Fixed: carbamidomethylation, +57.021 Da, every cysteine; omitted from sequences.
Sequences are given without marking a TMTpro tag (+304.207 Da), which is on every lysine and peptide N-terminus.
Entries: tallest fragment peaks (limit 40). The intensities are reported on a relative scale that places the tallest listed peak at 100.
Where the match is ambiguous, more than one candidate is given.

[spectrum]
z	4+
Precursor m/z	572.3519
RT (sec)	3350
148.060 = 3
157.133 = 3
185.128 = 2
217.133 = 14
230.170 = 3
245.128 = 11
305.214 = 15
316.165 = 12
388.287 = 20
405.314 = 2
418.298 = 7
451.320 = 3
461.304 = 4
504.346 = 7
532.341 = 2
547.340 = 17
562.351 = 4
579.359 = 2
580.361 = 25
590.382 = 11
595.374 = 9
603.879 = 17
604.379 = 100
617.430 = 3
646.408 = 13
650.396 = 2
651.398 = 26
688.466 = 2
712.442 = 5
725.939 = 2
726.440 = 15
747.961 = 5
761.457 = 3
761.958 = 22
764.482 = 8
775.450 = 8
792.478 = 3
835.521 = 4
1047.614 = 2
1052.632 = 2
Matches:
#1 IEVEKPFAIAKE (prob. 99%)
Elemental formula: C88[13C]21H179N17[15N]6O28 | Share of listed intensity explained: 80% | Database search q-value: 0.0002 | Order taken from the database: P6-F7
Labelled peaks: y1+ 148.060, int. AI-CO 157.133, int. AI 185.128, int. PF-CO 217.133, int. PF 245.128, whole tag 305.214, int. PFA 316.165, b1+ 418.298, int. AK 504.346, b2+ 547.340, y2-H2O+ 562.351, y2+ 580.361, b5-H2O++ 595.374, b5++ 604.379, int. IAK 617.430, b3+ 646.408, y3+ 651.398, int. AIAK 688.466, b7++ 726.440, y8-NH3++ 747.961, b8++ 761.958, y4+ 764.482, b4+ 775.450, y5+ 835.521

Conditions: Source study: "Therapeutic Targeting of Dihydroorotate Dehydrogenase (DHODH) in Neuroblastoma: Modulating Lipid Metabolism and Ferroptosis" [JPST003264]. This one is from Homo sapiens. Recorded for this sample: strain: SK-N-BE(2)C; material: cells; medium: DMEM with 10% fetal bovine serum; mixed conditions: Regorafenib vs DMSO vehicle, DHODH shRNA knockdown vs LacZ control; fraction: fraction 7. Digest: trypsin. Spectra were acquired by HCD fragmentation; the instrument was Orbitrap Fusion Lumos.